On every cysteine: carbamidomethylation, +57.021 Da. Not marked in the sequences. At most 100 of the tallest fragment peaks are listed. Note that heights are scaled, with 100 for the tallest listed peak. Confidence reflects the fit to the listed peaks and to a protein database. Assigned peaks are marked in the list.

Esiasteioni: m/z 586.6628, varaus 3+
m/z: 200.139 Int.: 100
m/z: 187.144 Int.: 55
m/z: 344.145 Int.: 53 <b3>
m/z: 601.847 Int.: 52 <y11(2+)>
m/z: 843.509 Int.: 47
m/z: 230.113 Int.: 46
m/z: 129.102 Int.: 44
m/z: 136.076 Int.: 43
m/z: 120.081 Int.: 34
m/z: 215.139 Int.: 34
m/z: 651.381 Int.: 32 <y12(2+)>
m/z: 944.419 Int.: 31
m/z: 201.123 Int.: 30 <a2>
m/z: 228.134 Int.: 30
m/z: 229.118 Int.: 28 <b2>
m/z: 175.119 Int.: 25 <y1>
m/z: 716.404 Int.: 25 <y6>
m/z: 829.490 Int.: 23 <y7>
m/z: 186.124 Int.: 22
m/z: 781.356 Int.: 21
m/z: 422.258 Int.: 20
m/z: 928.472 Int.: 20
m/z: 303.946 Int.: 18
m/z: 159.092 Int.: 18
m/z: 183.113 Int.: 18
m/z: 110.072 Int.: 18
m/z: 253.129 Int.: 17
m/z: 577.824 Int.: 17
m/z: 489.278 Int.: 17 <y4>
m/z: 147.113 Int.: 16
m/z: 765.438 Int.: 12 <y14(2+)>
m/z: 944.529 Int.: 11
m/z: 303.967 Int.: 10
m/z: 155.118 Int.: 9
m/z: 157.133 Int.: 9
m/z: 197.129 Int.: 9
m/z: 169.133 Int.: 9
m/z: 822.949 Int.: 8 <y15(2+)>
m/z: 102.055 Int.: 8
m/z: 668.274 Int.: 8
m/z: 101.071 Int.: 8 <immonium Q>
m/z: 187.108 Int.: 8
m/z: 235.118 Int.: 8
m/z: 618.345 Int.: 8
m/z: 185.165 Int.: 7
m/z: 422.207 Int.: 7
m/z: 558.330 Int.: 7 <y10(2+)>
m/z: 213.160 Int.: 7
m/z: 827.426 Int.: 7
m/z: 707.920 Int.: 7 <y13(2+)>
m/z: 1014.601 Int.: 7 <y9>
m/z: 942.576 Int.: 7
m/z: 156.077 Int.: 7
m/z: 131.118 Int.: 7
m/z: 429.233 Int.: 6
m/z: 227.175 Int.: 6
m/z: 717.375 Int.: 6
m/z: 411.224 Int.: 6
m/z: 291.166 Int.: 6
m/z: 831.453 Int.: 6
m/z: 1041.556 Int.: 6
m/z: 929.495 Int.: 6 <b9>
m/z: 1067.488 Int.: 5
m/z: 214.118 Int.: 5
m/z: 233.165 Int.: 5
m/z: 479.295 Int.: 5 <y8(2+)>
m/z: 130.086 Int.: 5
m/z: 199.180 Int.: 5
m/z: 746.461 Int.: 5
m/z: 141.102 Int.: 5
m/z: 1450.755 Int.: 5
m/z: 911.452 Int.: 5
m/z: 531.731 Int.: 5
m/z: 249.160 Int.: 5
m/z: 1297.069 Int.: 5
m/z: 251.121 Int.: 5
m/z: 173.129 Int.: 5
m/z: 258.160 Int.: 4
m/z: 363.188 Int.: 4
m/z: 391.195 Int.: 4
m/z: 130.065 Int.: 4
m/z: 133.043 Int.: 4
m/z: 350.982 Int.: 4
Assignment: LDDLVSTGKLNLSQVR
Estimated probability: 99%
Formula: C75H132N22O26; Error: -1.0 ppm; Source protein: ATP-dependent RNA helicase DDX1 (Ddx1, Q91VR5); Species: Mus musculus; Neutral mass: 1756.967 Da; Stretches of unproven order: N11-L12, S13-V15
Apparently also in the isolation window: NIYLMDMSGK/2 at m/z 586.28, with y1 147.113, b2 228.134, y3 291.166, b3 391.195, y4 422.207, y6 668.274, y7 781.356, y8 944.419

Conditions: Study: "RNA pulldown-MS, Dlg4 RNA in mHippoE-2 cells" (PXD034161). Sample origin: Mus musculus. Recorded for this sample: strain: mHippoE-2; material: hippocampal cell line lysate; extract: RNA pulldown, streptavidin-agarose, biotin elution. The digesting enzyme was trypsin. Instrument of acquisition: Q Exactive HF.